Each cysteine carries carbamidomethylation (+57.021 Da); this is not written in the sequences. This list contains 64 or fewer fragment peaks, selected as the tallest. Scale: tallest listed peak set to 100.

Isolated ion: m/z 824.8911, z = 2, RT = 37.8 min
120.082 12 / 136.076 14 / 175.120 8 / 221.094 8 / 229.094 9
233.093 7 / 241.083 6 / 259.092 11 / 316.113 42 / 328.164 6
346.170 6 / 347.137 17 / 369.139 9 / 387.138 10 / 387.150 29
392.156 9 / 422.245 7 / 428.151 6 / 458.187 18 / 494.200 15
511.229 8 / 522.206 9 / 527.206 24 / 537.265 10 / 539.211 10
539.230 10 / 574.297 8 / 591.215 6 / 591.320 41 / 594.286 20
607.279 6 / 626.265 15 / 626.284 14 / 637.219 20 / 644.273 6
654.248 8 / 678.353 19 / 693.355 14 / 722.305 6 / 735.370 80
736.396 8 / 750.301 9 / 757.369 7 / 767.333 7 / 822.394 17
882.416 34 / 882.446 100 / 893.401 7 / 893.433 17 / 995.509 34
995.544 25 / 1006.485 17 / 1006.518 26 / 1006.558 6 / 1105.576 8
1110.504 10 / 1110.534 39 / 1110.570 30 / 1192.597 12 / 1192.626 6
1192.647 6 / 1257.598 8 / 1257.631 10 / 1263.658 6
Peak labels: 175.120 y1 +R, 591.320 y5, 678.353 y6 +S, 735.370 y7 +G, 882.446 y8 +F, 995.544 y9 +I, 1110.570 y10 +D, 1257.631 y11 +F, 221.094 b2 +YG, 392.156 b4 +GN, 539.230 b5 +F, 654.248 b6 +D, 767.333 b7 +I, 574.297 y5-NH3, 522.206 b5-NH3, 637.219 b6-NH3, 750.301 b7-NH3, 511.229 a5, 229.094 int(GGN), 120.082 imm. F, 136.076 imm. Y
Likeliest peptide: YGGNFDIFGSPFTAR [99%]
Mods: none; Formula: C77H105N19O22; Precursor mass error: -0.3 ppm; Bonds covered: 9 of 14

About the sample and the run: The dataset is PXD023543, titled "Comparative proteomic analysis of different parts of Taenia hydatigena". Sample from Taenia hydatigena. Digested with trypsin. Recorded on TripleTOF 5600.